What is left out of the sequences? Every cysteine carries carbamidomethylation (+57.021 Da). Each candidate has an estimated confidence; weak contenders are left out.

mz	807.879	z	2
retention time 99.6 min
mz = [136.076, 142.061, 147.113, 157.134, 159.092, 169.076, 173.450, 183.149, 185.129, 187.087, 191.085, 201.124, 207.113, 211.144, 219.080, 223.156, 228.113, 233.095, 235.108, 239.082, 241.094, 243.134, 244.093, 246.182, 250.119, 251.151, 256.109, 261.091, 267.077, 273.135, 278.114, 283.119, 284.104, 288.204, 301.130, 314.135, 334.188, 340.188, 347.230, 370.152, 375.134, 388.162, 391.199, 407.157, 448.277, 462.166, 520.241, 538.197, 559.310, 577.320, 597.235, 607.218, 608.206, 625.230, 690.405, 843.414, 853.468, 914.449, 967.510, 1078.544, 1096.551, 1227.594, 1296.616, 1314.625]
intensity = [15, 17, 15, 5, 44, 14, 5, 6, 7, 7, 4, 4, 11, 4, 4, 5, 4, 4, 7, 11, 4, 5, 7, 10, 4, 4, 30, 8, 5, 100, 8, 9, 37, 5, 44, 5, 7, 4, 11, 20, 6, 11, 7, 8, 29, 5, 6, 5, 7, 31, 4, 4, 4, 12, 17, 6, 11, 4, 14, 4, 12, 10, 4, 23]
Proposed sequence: NWSMENYIETTVK
Estimated probability: 0.99
Other contenders: none found
Mods: none
Chemical formula: C71H107N17O24S
Monoisotopic mass: 1613.7396 Da
Intensity explained: 74%
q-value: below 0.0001
Protein: GMP synthase [glutamine-hydrolyzing] (guaA, D5RB99)
Protein positions: 195-207
Precursor neutral mass: 1613.743 Da
Explained peaks: 136.076 Imm-Y; 147.113 y1; 159.092 Imm-W; 191.085 internal SM-CO; 201.124 internal TV; 219.080 internal SM; 233.095 internal ME-CO; 243.134 internal IE; 244.093 internal EN; 246.182 y2; 250.119 internal NY-CO; 261.091 internal ME; 273.135 a2; 278.114 internal NY; 283.119 b2-H2O; 284.104 b2-NH3; 301.130 b2; 347.230 y3; 370.152 b3-H2O; 375.134 internal MEN; 388.162 b3; 391.199 internal NYI; 407.157 internal ENY; 448.277 y4; 462.166 internal SMEN; 520.241 internal ENYI; 538.197 internal MENY; 559.310 y5-H2O; 577.320 y5; 690.405 y6; 853.468 y7; 967.510 y8; 1078.544 y9-H2O; 1096.551 y9; 1227.594 y10; 1296.616 y11-H2O; 1314.625 y11

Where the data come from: The sample under study is from Fusobacterium nucleatum subsp. nucleatum ATCC 23726. The proteins underwent trypsin digestion. For these measurements the instrument was Orbitrap Fusion and fragmentation was done by HCD.